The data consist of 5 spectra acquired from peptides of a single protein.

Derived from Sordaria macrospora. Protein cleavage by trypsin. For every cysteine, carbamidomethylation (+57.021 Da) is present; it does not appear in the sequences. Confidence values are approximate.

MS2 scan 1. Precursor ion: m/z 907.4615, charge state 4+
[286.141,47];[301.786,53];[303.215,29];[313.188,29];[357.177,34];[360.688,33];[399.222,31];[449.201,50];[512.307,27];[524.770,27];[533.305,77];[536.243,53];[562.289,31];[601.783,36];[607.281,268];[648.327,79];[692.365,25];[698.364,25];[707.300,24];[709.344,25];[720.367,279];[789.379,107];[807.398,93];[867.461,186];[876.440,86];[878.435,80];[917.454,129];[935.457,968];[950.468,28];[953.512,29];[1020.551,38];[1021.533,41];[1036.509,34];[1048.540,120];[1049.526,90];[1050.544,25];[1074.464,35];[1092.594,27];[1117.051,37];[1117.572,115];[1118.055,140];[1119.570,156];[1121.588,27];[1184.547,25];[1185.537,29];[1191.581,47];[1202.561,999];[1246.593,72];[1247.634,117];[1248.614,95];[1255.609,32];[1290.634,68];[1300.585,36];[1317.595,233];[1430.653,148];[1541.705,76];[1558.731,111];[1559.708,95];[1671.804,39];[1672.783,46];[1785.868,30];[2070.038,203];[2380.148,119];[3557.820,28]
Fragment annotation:
- y2, 303.22
- y4, 533.31
- y5, 648.33
- y7, 876.44
- y10, 1202.56
- y10²⁺, 601.78
- y11, 1317.60
- y12, 1430.65
- y13, 1558.73
- y14, 1671.80
- y16²⁺, 950.47
- y18, 2070.04
- y19²⁺, 1117.05
- y20, 2380.15
- b4, 536.24
- b5, 607.28
- b6, 720.37
- b6²⁺, 360.69
- b7, 807.40
- b8, 935.46
- b9, 1048.54
- b9²⁺, 524.77
- b10, 1119.57
- b11, 1247.63
- y10-H2O, 1184.55
- y10-NH3, 1185.54
- y13-NH3, 1541.71
- b7-H2O, 789.38
- b8-H2O, 917.45
- a9, 1020.55
- GID internal, 286.14
- QIA internal, 313.19
- QLD internal, 357.18
- GIDL internal, 399.22
- YGID internal, 449.20
Possible identities:
1) RSYEALSQIAQFYGIDLIQLDPNDLDDTERK (0.90)

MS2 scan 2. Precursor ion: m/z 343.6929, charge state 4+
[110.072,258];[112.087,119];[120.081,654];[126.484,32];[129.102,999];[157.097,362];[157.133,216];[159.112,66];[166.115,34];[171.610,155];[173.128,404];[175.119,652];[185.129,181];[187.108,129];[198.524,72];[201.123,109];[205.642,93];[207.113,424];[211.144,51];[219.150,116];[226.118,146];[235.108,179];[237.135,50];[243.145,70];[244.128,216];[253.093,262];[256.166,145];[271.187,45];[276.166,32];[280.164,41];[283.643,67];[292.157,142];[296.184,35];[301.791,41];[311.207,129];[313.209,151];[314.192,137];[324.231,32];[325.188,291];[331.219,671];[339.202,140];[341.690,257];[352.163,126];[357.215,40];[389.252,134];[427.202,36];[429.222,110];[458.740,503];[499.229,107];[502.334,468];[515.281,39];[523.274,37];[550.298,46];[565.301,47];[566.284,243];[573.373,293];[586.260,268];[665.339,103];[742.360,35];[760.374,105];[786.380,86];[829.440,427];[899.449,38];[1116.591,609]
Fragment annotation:
- y1, 175.12
- y2, 331.22
- y2²⁺, 166.12
- y4²⁺, 292.16
- y5²⁺, 341.69
- y6, 829.44
- y7²⁺, 458.74
- y8²⁺, 515.28
- y9, 1116.59
- b2, 157.10
- b3, 256.17
- y2-H2O, 313.21
- y2-NH3, 314.19
- y3-NH3, 429.22
- y4-H2O, 565.30
- y4-NH3, 566.28
- y4-NH3²⁺, 283.64
- y5-NH3, 665.34
- y7-NH3, 899.45
- b4-H2O, 325.19
- a2, 129.10
- VS-CO internal, 159.11
- SI-CO internal, 173.13
- VS internal, 187.11
- SI internal, 201.12
- SF-CO internal, 207.11
- GVS-H2O internal, 226.12
- SF internal, 235.11
- VH internal, 237.14
- GVS internal, 244.13
- HD internal, 253.09
- VHD internal, 352.16
- GVSI internal, 357.22
- FVHD internal, 499.23
- imm H, 110.07
- imm R-NH3, 112.09
- imm F, 120.08
Possible identities:
1) VGVSISFVHDRR (0.99)

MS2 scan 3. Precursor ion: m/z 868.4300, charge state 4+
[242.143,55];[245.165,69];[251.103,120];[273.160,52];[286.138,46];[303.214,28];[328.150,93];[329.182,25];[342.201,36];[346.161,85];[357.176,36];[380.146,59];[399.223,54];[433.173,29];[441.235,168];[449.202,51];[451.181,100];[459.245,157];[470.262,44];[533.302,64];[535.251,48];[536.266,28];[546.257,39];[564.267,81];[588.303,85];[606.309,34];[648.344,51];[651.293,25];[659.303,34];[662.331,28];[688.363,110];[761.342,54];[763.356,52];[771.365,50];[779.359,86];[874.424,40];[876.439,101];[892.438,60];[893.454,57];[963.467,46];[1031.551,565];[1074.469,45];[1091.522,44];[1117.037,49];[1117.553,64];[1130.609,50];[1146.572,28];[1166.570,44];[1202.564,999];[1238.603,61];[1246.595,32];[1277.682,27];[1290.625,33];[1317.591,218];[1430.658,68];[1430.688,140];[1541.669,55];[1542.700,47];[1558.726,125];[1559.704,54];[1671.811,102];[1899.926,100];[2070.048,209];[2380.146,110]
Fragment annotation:
- y2, 303.21
- y4, 533.30
- y6, 763.36
- y7, 876.44
- y10, 1202.56
- y11, 1317.59
- y11²⁺, 659.30
- y12, 1430.69
- y13, 1558.73
- y14, 1671.81
- y16, 1899.93
- y18, 2070.05
- y19²⁺, 1117.04
- y20, 2380.15
- b2, 251.10
- b3, 380.15
- b4, 451.18
- b5, 564.27
- b6, 651.29
- b7, 779.36
- b8, 892.44
- b9, 963.47
- b10, 1091.52
- b11, 1238.60
- y13-NH3²⁺, 771.37
- b4-H2O, 433.17
- b5-H2O, 546.26
- b7-H2O, 761.34
- b8-H2O, 874.42
- a5, 536.27
- GID internal, 286.14
- LSQ internal, 329.18
- IDL internal, 342.20
- QLD internal, 357.18
- GIDL internal, 399.22
- YGID internal, 449.20
- DLIQ internal, 470.26
Possible identities:
1) SYEALSQIAQFYGIDLIQLDPNDLDDTERK (0.99)

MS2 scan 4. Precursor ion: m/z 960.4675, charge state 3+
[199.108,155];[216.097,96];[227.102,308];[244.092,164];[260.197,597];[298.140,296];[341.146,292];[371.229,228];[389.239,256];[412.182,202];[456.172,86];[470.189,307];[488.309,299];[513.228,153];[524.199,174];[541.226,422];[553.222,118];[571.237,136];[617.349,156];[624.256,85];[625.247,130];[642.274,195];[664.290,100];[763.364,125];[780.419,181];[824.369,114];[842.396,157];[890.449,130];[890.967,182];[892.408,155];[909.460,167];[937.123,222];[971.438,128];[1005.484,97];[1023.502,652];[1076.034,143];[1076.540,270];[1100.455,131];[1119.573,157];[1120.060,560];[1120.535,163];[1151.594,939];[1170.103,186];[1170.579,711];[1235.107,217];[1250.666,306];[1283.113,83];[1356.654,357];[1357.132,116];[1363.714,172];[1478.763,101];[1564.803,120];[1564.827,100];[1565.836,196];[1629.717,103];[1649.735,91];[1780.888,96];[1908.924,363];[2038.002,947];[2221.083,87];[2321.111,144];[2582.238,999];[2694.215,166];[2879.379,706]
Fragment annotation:
- y2, 260.20
- y3, 389.24
- y4, 488.31
- y5, 617.35
- y6, 780.42
- y7, 909.46
- y8, 1023.50
- y9, 1151.59
- y10, 1250.67
- y13, 1564.83
- y15²⁺, 890.45
- y16, 1908.92
- y17, 2038.00
- y18²⁺, 1076.03
- y19²⁺, 1119.57
- y20²⁺, 1170.10
- y22, 2582.24
- b3, 298.14
- b4, 412.18
- b5, 541.23
- b6, 642.27
- b8, 842.40
- b9, 971.44
- b10, 1100.46
- b15, 1629.72
- y3-H2O, 371.23
- y8-H2O, 1005.48
- y19-NH3, 2221.08
- y20-H2O, 2321.11
- y22-NH3²⁺, 1283.11
- y23-NH3, 2694.22
- b5-NH3, 524.20
- b6-H2O, 624.26
- b6-NH3, 625.25
- b8-H2O, 824.37
- a5, 513.23
- p, 2879.38
- PE-CO internal, 199.11
- SQ internal, 216.10
- PE internal, 227.10
- EN internal, 244.09
- PEN internal, 341.15
- PENE internal, 470.19
- PENET internal, 571.24
- y18²⁺+i, 1076.54
Possible identities:
1) APENETSIEESQSNLVKNEYEVEIK (0.99)

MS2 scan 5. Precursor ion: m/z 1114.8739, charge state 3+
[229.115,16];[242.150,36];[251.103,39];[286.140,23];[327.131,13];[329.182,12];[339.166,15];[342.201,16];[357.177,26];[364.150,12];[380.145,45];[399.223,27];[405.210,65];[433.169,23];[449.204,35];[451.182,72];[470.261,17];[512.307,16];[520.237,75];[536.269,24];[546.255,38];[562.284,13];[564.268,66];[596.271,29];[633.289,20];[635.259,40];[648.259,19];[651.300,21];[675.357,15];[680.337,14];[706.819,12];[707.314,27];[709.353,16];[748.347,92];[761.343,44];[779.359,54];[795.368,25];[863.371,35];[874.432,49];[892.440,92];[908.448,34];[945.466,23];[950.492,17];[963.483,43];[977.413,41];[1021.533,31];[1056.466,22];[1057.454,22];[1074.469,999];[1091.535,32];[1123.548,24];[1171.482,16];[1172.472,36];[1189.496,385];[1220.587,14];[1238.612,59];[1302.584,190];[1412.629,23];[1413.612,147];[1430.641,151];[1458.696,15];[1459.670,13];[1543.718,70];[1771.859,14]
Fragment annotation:
- y3, 405.21
- y4, 520.24
- y5, 635.26
- y6, 748.35
- y7, 863.37
- y8, 977.41
- y9, 1074.47
- y10, 1189.50
- y11, 1302.58
- y12, 1430.64
- y13, 1543.72
- b2, 251.10
- b3, 380.15
- b4, 451.18
- b5, 564.27
- b6, 651.30
- b7, 779.36
- b8, 892.44
- b9, 963.48
- b10, 1091.54
- b11, 1238.61
- b13, 1458.70
- y9-H2O, 1056.47
- y9-NH3, 1057.45
- y10-H2O, 1171.48
- y10-NH3, 1172.47
- y12-H2O, 1412.63
- y12-NH3, 1413.61
- y12-H2O²⁺, 706.82
- y12-NH3²⁺, 707.31
- b4-H2O, 433.17
- b5-H2O, 546.26
- b6-H2O, 633.29
- b7-H2O, 761.34
- b8-H2O, 874.43
- b9-H2O, 945.47
- b11-H2O, 1220.59
- a5, 536.27
- QI internal, 242.15
- GID internal, 286.14
- DPN internal, 327.13
- LSQ internal, 329.18
- IDL internal, 342.20
- QLD internal, 357.18
- YEA internal, 364.15
- GIDL internal, 399.22
- YGID internal, 449.20
- DLIQ internal, 470.26
Possible identities:
1) SYEALSQIAQFYGIDLIQLDPNDLDDTER (0.99)

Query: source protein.
RNA helicase (SMACR_03227, A0A8S8ZZ79).

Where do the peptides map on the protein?
APENETSIEESQSNLVKNEYEVEIK (34-58), VGVSISFVHDRR (419-430), RSYEALSQIAQFYGIDLIQLDPNDLDDTERK (430-460), SYEALSQIAQFYGIDLIQLDPNDLDDTER (431-459), SYEALSQIAQFYGIDLIQLDPNDLDDTERK (431-460).

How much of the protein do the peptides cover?
Residue count: 67 covered of 483 total (14%).